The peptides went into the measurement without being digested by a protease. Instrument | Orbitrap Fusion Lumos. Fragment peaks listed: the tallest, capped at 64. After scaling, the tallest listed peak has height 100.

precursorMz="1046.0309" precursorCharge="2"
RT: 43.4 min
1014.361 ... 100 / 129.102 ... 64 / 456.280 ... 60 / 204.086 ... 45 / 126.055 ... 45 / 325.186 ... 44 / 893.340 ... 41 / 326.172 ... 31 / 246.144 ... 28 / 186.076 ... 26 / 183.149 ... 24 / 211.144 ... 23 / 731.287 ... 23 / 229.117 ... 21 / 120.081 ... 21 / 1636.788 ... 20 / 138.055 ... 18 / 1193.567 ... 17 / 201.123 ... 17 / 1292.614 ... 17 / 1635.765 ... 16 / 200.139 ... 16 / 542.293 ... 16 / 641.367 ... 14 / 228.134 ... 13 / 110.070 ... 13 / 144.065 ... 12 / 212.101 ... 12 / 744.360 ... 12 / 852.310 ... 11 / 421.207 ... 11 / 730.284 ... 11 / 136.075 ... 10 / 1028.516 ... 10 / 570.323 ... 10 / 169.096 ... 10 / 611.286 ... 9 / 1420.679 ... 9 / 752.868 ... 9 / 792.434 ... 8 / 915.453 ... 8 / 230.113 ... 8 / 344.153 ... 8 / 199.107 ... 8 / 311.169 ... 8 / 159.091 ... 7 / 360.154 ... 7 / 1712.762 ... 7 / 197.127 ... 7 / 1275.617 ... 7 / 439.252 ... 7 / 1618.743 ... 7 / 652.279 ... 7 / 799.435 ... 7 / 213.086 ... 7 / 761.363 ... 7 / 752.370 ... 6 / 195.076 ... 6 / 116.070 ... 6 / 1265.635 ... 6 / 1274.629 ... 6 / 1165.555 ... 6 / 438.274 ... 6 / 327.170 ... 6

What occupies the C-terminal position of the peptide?
It is leucine or isoleucine (L/I).

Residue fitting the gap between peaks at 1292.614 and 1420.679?
The observed gap, 128.065, agrees with the residue mass of glutamine (Q), 128.059.

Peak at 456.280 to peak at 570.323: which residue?
The spacing of 114.043 matches asparagine (N), whose residue mass is 114.043.

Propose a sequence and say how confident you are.
DIAKNVCTSGGFVQTNPLNL
Match probability: 99%
Lower-ranked matches: nothing close

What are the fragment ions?
456.280 → y4
325.186 → internal NPL
246.144 → y2
229.117 → b2
120.081 → imm F
1193.567 → b12
201.123 → a2
1292.614 → b13
1635.765 → b16
542.293 → b5
641.367 → b6
228.134 → y2-H2O
744.360 → b7
570.323 → y5
1420.679 → b14
752.868 → b15-NH3++
344.153 → internal QTN
1275.617 → b13-NH3
439.252 → y4-NH3
1618.743 → b16-NH3
799.435 → y7
761.363 → b15++
752.370 → b15-H2O++
1274.629 → b13-H2O
1165.555 → a12